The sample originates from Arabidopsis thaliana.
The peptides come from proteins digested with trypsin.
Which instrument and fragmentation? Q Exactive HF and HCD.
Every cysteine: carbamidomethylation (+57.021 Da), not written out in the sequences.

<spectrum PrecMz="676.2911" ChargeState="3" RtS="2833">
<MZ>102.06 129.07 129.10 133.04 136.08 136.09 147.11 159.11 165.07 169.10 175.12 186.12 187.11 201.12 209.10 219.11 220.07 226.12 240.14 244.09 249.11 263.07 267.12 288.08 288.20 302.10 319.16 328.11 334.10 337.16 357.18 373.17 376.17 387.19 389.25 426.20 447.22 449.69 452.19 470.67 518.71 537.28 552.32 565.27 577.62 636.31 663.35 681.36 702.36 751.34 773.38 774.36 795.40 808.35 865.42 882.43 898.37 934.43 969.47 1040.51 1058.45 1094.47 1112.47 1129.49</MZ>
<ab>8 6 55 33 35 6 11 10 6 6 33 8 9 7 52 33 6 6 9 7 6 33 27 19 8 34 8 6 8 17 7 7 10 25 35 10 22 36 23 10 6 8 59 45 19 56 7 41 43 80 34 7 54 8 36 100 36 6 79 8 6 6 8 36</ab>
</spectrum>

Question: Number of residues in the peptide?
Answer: 17 residues long.

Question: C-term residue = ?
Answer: Arginine, written R.

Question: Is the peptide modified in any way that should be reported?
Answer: Yes, the following: oxidation on M8.

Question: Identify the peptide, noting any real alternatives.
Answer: AHQDLADM(+15.99)CSSNEYTLR, 0.99

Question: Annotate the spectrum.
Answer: 882.43 y7 | 751.34 b7 | 969.47 y8 | 552.32 y4 | 636.31 b6 | 795.40 y6 | 209.10 b2 | 565.27 b5 | 681.36 y5 | 449.69 b8²⁺ | 1129.49 y9 | 865.42 y7-NH3 | 898.37 b8 | 136.08 immonium Y | 389.25 y3 | 175.12 y1 | 133.04 immonium C(cam) | 263.07 internal DM(+15.99) | 452.19 b4 | 337.16 b3 | 376.17 b7²⁺ | 186.12 y3-H2O²⁺ | 288.20 y2 | 537.28 a5 | 1112.47 y9-NH3 | 334.10 internal ADM(+15.99) | 102.06 immonium E | 244.09 internal QD | 357.18 internal QDL | 663.35 y5-H2O

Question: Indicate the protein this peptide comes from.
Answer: Periodic tryptophan protein 2 (PWP2, Q8VYZ5), residues 875 to 891 (shared; other genes: 3).

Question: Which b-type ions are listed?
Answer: b2, b3, b4, b5, b6, b7 and b8.

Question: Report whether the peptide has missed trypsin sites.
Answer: None present.